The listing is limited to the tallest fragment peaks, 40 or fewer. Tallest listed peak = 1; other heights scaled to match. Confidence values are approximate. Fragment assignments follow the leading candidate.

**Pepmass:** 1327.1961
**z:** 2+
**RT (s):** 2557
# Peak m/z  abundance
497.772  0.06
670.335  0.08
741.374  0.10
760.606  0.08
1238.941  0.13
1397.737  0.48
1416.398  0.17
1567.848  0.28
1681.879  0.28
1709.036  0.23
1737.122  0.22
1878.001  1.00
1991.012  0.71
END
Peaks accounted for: 670.335 y5 | 741.374 y6 | 1397.737 y13 | 1567.848 y15 | 1681.879 y16 | 1878.001 y18
Sequence: VLTGQYNPVNGIGLANTSLAFFSNR (very likely, 90%)
PTMs: none
Theoretical neutral mass: 2652.3660 Da
Mass error: +4.4 ppm
Backbone bonds with an ion: 6 of 24
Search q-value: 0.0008
Observed mass: 2652.378 Da
Residues whose order the peaks leave open: V1-N7, P8-V9, G11-I12, G13-L19, F21-R25

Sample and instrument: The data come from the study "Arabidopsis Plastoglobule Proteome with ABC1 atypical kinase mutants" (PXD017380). Species: Arabidopsis thaliana. Recorded for this sample: strain: Col-0; time: 2.5 weeks growth; medium: soil, 16 hour photoperiod. Enzyme used for proteolysis: trypsin. The measurements were made on Q Exactive.